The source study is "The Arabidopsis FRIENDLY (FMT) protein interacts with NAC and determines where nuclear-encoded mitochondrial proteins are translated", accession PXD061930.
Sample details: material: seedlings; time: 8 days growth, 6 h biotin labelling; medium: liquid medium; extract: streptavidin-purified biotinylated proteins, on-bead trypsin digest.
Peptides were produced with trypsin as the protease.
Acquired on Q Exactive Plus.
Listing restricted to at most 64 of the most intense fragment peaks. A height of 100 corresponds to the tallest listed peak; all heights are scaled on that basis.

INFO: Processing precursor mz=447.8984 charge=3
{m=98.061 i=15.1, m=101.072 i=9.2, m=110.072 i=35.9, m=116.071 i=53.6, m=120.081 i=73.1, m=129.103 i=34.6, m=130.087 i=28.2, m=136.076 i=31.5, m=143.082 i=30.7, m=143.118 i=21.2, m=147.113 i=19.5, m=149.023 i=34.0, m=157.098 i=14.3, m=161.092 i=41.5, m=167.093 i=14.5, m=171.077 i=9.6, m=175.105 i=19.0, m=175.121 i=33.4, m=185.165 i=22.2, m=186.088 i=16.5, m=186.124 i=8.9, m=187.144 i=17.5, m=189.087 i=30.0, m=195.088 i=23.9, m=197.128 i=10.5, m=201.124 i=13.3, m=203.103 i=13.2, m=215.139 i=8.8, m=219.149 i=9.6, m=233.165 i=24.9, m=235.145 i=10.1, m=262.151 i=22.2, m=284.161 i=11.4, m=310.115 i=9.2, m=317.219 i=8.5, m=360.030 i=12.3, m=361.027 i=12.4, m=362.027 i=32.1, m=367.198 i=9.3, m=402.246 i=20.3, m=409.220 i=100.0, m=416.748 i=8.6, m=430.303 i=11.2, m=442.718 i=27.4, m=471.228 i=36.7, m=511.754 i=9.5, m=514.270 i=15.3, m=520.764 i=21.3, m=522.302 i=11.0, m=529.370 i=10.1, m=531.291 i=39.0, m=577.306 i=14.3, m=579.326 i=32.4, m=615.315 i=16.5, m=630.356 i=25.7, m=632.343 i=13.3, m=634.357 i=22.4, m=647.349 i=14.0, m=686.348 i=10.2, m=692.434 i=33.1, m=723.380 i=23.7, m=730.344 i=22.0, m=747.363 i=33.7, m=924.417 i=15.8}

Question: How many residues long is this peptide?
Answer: It has 12 residues.

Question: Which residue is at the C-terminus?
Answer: R = arginine.

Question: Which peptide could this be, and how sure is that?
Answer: M(+15.99)KEITGSGIFSR (confidence 0.99)

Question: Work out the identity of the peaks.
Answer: 120.081 is F immonium; 175.121 is y1; 262.151 is y2; 409.220 is y3; 522.302 is y4; 579.326 is y5; 723.380 is y7

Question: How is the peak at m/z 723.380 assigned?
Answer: The m/z 723.380 peak is y7, meaning the last 7 residues (GSGIFSR), charge 1+.